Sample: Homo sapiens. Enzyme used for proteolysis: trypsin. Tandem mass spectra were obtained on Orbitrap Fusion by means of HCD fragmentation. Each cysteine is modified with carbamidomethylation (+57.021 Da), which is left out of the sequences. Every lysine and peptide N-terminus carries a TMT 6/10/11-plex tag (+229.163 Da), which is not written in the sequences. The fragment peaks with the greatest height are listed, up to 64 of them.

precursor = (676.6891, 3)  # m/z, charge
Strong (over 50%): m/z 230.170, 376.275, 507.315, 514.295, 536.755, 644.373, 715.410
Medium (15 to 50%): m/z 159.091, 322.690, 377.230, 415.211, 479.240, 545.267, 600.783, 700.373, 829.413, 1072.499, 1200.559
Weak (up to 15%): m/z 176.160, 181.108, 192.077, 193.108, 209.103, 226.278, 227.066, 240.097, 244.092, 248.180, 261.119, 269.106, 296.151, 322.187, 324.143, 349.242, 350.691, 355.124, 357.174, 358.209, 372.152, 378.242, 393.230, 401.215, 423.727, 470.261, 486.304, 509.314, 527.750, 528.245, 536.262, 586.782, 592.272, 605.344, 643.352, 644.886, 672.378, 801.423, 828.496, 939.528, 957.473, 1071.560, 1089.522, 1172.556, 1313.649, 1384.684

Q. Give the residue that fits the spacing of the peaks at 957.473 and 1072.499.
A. Measured gap 115.026 versus residue mass 115.027: a match to aspartate (D).

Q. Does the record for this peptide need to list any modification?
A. None to report.

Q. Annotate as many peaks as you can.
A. 376.275 (y1), 507.315 (y2), 644.373 (y3), 322.690 (y3++), 715.410 (y4), 358.209 (y4++), 828.496 (y5), 514.295 (b2), 700.373 (b3), 350.691 (b3++), 829.413 (b4), 415.211 (b4++), 957.473 (b5), 479.240 (b5++), 1072.499 (b6), 536.755 (b6++), 1200.559 (b7), 600.783 (b7++), 1313.649 (b8), 1384.684 (b9), 939.528 (y6-NH3), 470.261 (y6-NH3++), 527.750 (b6-H2O++), 528.245 (b6-NH3++), 592.272 (b7-NH3++), 349.242 (a1), 486.304 (a2), 672.378 (a3), 801.423 (a4), 1172.556 (a7), 181.108 (AH-CO internal), 209.103 (AH internal), 244.092 (QD internal), 269.106 (HM internal), 296.151 (HW-CO internal), 322.187 (IAH internal), 324.143 (HW internal), 357.174 (DQI internal), 372.152 (QDQ internal), 159.091 (immonium W), 230.170 (tag ion)

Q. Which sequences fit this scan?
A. FHWEQDQIAHMK, confident, 99%

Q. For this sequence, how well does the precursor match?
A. The error is +0.1 ppm, given a calculated m/z of 676.6890.

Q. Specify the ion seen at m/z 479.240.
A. That peak, m/z 479.240, is b5++: the first 5 residues (FHWEQ), charge 2+.

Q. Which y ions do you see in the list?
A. y1, y2, y3, y4 and y5.